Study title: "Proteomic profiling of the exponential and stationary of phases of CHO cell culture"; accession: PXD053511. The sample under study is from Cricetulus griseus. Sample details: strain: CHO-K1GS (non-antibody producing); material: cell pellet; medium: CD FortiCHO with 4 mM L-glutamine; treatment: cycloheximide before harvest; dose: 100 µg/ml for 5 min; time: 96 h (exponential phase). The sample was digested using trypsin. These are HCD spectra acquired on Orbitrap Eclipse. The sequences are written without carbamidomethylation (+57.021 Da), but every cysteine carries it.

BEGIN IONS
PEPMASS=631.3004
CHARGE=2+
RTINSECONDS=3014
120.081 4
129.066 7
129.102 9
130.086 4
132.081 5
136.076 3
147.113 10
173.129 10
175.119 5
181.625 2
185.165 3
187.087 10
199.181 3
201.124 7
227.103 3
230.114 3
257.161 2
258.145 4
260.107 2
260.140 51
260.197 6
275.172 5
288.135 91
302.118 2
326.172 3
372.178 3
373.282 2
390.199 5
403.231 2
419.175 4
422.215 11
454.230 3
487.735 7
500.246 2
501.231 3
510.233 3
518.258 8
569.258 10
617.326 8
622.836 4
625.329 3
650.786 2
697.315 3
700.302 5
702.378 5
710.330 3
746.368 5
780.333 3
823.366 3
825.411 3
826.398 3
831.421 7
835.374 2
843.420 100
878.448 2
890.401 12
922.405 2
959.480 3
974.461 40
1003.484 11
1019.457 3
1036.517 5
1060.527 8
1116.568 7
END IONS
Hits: {"TWMPEVQDQK": "99%"}
Bond coverage: 8 of 9; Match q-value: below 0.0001; Source protein: ATP-dependent RNA helicase (Ddx24, A0A8C2LMX8); Residues: 218-227; Protein's organism: Cricetulus griseus; Order not fixed by the main ion series: T1-W2
Assigned peaks:
y1-H2O 129.10
y1-NH3 130.09
y1 147.11
int. PE 227.10
y2-H2O 257.16
y2-NH3 258.15
a2 260.14
y2 275.17
b2 288.14
int. PEV 326.17
y3 390.20
b3 419.18
y7^2 422.22
int. PEVQ 454.23
y8^2 487.74
y4-H2O 500.25
y4-NH3 501.23
y4 518.26
int. PEVQD 569.26
y5 617.33
int. PEVQDQ 697.32
y6 746.37
y7-H2O 825.41
y7-NH3 826.40
y7 843.42
y8 974.46